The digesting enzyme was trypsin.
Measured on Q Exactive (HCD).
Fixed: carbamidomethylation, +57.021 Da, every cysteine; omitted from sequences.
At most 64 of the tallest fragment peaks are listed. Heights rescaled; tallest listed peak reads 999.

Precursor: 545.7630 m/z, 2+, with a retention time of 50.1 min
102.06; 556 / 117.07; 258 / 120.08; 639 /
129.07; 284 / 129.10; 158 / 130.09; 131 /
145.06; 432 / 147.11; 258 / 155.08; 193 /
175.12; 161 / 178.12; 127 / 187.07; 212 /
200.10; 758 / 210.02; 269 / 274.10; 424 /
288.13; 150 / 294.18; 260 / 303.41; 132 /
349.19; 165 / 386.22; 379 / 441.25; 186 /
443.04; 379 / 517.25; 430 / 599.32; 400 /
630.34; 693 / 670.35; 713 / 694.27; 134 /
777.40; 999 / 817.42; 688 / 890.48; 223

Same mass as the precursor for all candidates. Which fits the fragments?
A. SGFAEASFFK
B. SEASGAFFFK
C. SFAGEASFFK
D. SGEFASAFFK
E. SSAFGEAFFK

Answer: D

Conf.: firm
Marked peaks: immonium E = 102.06 | a2 = 117.07 | immonium F = 120.08 | y1-H2O = 129.10 | y1-NH3 = 130.09 | b2 = 145.06 | y1 = 147.11 | internal GE = 187.07 | b3 = 274.10 | y2 = 294.18 | y3 = 441.25 | y5 = 599.32 | y6 = 670.35 | y7 = 817.42
Further peaks fit a co-eluting peptide: GAALFLMPNR (2+, m/z 545.30): b2 = 129.07 | y1 = 175.12 | b3 = 200.10 | y3 = 386.22 | y4 = 517.25 | y5 = 630.34 | y6 = 777.40